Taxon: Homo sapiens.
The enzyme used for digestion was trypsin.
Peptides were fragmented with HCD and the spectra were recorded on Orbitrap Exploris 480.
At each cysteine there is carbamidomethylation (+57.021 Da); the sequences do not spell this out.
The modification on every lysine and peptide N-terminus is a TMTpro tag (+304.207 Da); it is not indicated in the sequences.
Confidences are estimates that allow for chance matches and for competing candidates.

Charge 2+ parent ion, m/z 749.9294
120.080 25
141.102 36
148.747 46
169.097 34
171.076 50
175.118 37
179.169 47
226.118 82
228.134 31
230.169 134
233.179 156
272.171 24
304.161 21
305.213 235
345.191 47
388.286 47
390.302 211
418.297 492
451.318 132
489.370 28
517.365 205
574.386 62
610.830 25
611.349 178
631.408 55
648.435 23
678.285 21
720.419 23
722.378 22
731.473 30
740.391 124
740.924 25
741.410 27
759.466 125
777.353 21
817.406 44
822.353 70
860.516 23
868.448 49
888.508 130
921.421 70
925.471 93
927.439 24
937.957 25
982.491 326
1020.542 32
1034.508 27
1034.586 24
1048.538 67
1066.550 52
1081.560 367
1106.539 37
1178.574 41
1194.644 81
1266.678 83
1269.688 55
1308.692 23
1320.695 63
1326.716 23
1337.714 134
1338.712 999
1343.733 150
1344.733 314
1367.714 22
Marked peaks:
| m/z | ion |
|---|---|
| 451.318 | y1 |
| 611.349 | y2 |
| 740.391 | y3 |
| 868.448 | y4 |
| 925.471 | y5 |
| 982.491 | y6 |
| 1081.560 | y7 |
| 418.297 | b1 |
| 517.365 | b2 |
| 574.386 | b3 |
| 631.408 | b4 |
| 759.466 | b5 |
| 888.508 | b6 |
| 1048.538 | b7 |
| 722.378 | y3-H2O |
| 390.302 | a1 |
| 489.370 | a2 |
| 731.473 | a5 |
| 860.516 | a6 |
| 1020.542 | a7 |
| 740.924 | parent-H2O++ |
| 741.410 | parent-NH3++ |
| 305.213 | whole tag |
Possible sequences:
1) IVGGQECK (high, 99%)
Modified residues: only the fixed ones
Elemental formula: C52[13C]14H113N13[15N]4O19S
Monoisotopic mass: 1497.8470 Da
Explained intensity: 48%
Source protein: Coagulation factor X (F10, P00742)
Protein positions: 235-242
Observed mass: 1497.844 Da